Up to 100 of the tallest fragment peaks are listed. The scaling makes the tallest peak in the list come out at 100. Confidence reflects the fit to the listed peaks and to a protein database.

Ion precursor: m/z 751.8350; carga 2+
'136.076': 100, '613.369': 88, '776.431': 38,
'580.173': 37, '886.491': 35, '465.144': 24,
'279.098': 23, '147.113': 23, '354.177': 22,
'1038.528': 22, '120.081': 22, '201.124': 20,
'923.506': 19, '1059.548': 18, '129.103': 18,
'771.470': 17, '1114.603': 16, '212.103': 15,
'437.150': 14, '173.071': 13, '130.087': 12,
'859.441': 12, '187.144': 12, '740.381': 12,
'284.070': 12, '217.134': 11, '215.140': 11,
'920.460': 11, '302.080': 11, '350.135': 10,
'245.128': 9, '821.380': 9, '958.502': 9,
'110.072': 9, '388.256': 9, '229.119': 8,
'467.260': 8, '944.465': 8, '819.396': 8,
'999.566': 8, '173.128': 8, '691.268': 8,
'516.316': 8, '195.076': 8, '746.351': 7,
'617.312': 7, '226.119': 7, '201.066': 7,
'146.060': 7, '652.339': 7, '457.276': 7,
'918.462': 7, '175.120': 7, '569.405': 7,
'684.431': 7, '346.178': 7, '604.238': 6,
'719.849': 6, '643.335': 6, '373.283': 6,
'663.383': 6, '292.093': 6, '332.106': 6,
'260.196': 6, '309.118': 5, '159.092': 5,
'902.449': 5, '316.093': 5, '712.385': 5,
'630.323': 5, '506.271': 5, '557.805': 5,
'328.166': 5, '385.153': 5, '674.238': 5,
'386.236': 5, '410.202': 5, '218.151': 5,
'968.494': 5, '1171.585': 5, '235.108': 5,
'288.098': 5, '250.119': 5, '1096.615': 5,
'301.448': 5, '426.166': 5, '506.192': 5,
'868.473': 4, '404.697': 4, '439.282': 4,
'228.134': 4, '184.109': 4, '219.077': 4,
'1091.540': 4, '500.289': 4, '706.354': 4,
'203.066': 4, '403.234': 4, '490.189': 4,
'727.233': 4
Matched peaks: imm. F = 120.081; y1-H2O = 129.103; y1-NH3 = 130.087; imm. Y = 136.076; y1 = 147.113; y2 = 260.196; b3-H2O = 284.070; b3 = 302.080; AYD internal = 350.135; PQQ internal = 354.177; y3 = 388.256; YDF internal = 426.166; a4 = 437.150; b4 = 465.144; PQQI internal = 467.260; y4 = 516.316; b5 = 580.173; y5 = 613.369; b6 = 727.233; y6 = 776.431; y7 = 923.506; y8 = 1038.528
Suggested sequence: C(+39.99)SAYDFYPQQIK 0.70
Observed mass: 1501.655 Da

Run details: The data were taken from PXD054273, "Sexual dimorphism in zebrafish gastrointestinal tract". Sample origin: Danio rerio. Conditions of this sample: material: gastrointestinal tract. Digest: trypsin. Spectra from Q Exactive HF, fragmentation method HCD.